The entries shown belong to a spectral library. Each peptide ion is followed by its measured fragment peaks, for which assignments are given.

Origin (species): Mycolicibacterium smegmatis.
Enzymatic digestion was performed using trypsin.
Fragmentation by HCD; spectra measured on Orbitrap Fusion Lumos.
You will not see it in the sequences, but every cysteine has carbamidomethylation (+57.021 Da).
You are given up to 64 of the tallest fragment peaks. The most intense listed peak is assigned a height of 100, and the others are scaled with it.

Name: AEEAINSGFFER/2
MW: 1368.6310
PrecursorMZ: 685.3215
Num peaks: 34
129.102 12
136.075 5
155.081 8
173.091 51 a2
175.118 16 y1
201.076 5
201.086 93 b2
226.118 4
242.112 5
279.899 4
312.117 8 b3-H2O
313.186 9
330.128 40 b3
373.170 7 a4
383.154 6 b4-H2O
401.165 48 b4
443.211 4 int(EEAI)
451.228 15 y3
514.249 7 b5
569.609 4
598.294 9 y4
630.324 6
655.316 31 y5
742.348 38 y6
753.426 4
838.384 4 y7-H2O
839.367 16 y7-NH3
856.391 100 y7
907.464 6
952.450 7 y8-NH3
969.474 41 y8
1030.466 13
1040.512 27 y9
1169.552 19 y10
Est. probability: 99%

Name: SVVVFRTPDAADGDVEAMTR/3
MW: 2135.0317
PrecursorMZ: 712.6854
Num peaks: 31
156.791 11
159.112 77 a2
170.056 10
178.222 77
187.107 57 b2
210.456 12
217.590 11
236.156 12
253.118 20
260.105 49
286.175 35 b3
356.162 23
369.855 14
373.189 44
408.941 13
478.242 39 y4
607.285 38 y5
692.933 15
694.319 31
694.608 12
706.354 29 y6
815.442 17
821.375 17 y7
876.399 41 y16^2+
878.398 44 y8
925.934 100 y17^2+
975.469 90 y18^2+
1072.558 14
1135.500 21 y11
1214.543 15
1727.275 15
Est. probability: 99%

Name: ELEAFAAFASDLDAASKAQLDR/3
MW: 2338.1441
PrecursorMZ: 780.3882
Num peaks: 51
169.133 10
175.118 25 y1
178.225 16
184.574 7
191.117 20 int(AF-CO)
197.128 34
201.086 26 int(EA)
215.138 48 a2
219.112 29 int(AF)
225.123 21 b2-H2O
243.133 29 b2
290.148 33 y2
326.169 11
348.154 14 int(EAF)
354.165 40 b3-H2O
361.185 17 int(AFAA)
369.176 11
385.254 13
403.229 11 y3
422.097 8
425.201 37 b4-H2O
443.213 9 b4
461.238 9 int(LEAF)
492.202 11
513.200 9
544.273 16
572.270 26 b5-H2O
597.407 16
602.324 30 y5
608.981 11
664.400 10
695.348 31 y13^2+
730.417 12 y6
730.868 61 y14^2+
764.812 9
793.525 33
804.402 81 y15^2+
839.920 72 y16^2+
875.438 100 y17^2+
948.971 47 y18^2+
959.521 34 y9
984.497 20 y19^2+
984.990 53
1049.009 32 y20^2+
1073.270 10
1074.547 45 y10
1187.629 17 y11
1302.661 23 y12
1389.691 18 y13
1460.732 17 y14
1731.587 12
Est. probability: 99%

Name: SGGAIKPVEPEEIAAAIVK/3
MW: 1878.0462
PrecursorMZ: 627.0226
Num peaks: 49
164.076 3
175.118 5
185.164 7
191.519 4
192.684 3
199.107 4
202.081 5 b3
217.136 21
227.101 9
229.119 4
246.179 8 y2
273.118 7 b4
338.181 54
356.143 7 int(EPE)
362.691 5
367.171 6
386.200 8 b5
415.181 5
422.228 7
436.225 8
454.264 6 int(KPVE)
462.243 6
478.770 6
511.797 5 y10-H2O^2+
520.801 35 y10^2+
567.250 22
572.374 17 y6
599.336 5
611.296 10 int(PEEIAA)
682.275 31
685.459 9 y7
706.366 11
724.379 15
740.403 9
797.302 100
814.500 15 y8
839.459 24 b9
871.446 62
896.371 48
943.538 5 y9
964.531 7
966.524 8
984.529 39
1009.453 11
1040.593 9 y10
1065.540 4
1156.520 14
1587.671 4
1716.549 5
Est. probability: 99%

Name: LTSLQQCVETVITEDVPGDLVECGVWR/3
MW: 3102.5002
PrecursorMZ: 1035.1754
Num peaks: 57
173.127 5
175.118 7 y1
178.224 8
187.070 2
187.143 4 a2
195.075 2
213.086 6 int(ET-H2O)
215.138 7 b2
231.096 10 int(ET)
258.108 4
270.107 18 int(PGD)
284.158 5 b3-H2O
312.153 5 int(DVP)
346.123 31 int(TED)
355.196 8
361.197 15 y2
383.190 11 int(PGDL)
417.197 4
443.248 5 int(ETVI)
459.207 15 int(ITED)
472.185 3
473.306 4
482.259 7 int(PGDLV)
517.286 10 y4
543.311 6 b5
558.275 4
571.777 13
580.781 7
621.310 15
644.309 57 y11^2+
677.316 18 y5
711.349 3
728.880 4
806.359 28 y6
810.344 4
813.480 8
831.408 5
852.436 4
905.428 20 y7
912.457 3 b8-H2O
927.423 5
930.466 7 b8
1018.510 15 y8
1057.190 9
1059.502 4 b9
1060.508 5 b9 13C
1134.545 5
1142.546 13 b10-H2O
1160.556 6 b10
1190.556 8 y10
1241.612 10 b11-H2O
1259.627 6 b11
1287.609 100 y11
1372.711 4 b12
1386.670 3 y12
1501.696 4 y13
1502.706 4 y13 13C
Est. probability: 99%